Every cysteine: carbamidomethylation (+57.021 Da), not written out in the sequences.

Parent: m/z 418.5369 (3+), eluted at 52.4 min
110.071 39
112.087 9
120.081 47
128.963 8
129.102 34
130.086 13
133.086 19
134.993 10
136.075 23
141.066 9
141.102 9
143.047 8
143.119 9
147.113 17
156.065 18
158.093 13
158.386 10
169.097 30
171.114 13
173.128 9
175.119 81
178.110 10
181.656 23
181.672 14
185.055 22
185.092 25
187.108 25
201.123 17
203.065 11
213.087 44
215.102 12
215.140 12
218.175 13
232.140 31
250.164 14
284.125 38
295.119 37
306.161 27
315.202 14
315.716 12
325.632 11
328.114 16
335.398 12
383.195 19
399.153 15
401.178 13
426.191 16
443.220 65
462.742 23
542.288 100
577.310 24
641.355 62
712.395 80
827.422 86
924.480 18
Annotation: 175.119 is y1, 306.161 is y2, 443.220 is y3, 542.288 is y4, 641.355 is y5, 712.395 is y6, 827.422 is y7, 924.480 is y8, 462.742 is y8^2+, 215.102 is b2, 158.093 is y1-17, 426.191 is y3-17, 187.108 is a2, 143.119 is internal AV-28, 171.114 is internal AV, 185.092 is internal DP-28, 213.087 is internal DP, 284.125 is internal PDA, 328.114 is internal DDP, 383.195 is internal PDAV, 399.153 is internal DPDA, 110.071 is immonium H, 112.087 is immonium R-17
Proposed peptide: VDDPDAVVHMR
Assignment confidence: near certain
Mods: none | Molecular formula: C52H84N16O18S | Calculated mass: 1252.5870 Da | Precursor error: +1.5 ppm | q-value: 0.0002 | Source protein: pH-sensitive adenylate cyclase Rv1264 (Rv1264, P9WMU9) | Order not fixed by the main ion series: V1-D2

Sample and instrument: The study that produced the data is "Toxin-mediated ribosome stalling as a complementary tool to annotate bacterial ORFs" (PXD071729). Sample: Mycobacterium tuberculosis H37Rv. Digestion of the proteins employed trypsin. The mass spectrometer was Orbitrap Eclipse.